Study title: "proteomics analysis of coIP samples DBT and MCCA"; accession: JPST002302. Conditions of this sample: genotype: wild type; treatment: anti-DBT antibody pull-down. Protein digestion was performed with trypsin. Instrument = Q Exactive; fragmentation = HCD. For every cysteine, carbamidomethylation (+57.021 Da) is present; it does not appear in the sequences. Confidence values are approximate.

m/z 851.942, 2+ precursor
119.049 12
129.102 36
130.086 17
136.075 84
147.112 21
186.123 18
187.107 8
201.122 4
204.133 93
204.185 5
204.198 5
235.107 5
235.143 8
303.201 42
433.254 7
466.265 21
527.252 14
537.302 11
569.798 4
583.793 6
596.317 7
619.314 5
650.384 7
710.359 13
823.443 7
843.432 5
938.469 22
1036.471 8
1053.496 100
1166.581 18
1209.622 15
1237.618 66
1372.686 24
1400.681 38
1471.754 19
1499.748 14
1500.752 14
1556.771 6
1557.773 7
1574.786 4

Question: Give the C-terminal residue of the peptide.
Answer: K, lysine.

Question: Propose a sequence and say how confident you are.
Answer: RLYYNLDDIAYVGK
Reliability: almost certain

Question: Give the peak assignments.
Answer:
ion	m/z
y1-H2O+	129.102
y1-NH3+	130.086
imm(Y)	136.075
y1+	147.112
y2-H2O+	186.123
y2-NH3+	187.107
y2+	204.133
int(AY)	235.107
y3+	303.201
b3+	433.254
y4+	466.265
b8++	527.252
y5+	537.302
b9++	583.793
b4+	596.317
b10++	619.314
y6+	650.384
b5+	710.359
b6+	823.443
precursor-NH3++	843.432
b7+	938.469
b8-NH3+	1036.471
b8+	1053.496
b9+	1166.581
a10+	1209.622
b10+	1237.618
a11+	1372.686
b11+	1400.681
a12+	1471.754
b12+	1499.748
b12+ M+1	1500.752
b13+	1556.771
b13+ M+1	1557.773

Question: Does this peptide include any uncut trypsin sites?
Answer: After R1; 1 in total.

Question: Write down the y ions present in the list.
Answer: y1, y2, y3, y4, y5 and y6.